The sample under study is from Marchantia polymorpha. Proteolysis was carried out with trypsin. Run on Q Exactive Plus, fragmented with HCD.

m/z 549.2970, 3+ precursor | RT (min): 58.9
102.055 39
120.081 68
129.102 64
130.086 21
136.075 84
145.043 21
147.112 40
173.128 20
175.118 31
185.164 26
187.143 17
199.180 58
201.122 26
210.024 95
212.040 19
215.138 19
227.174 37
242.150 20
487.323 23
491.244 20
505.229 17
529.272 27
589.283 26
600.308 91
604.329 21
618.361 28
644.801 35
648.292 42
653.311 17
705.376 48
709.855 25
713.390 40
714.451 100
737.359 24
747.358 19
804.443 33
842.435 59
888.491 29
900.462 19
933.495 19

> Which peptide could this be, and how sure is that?
#1 RETAAALEVTLQESK, probability 99%

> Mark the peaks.
147.112: y1+; 491.244: y4+; 604.329: y5+; 705.376: y6+; 804.443: y7+; 933.495: y8+; 529.272: b5+; 600.308: b6+; 713.390: b7+; 842.435: b8+; 129.102: y1-H2O+; 130.086: y1-NH3+; 102.055: immonium E

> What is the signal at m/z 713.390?
Peak at m/z 713.390, assigned b7+: the first 7 residues (RETAAAL), charge 1+.

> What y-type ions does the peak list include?
y1, y4, y5, y6, y7 and y8.

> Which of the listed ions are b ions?
b5, b6, b7 and b8.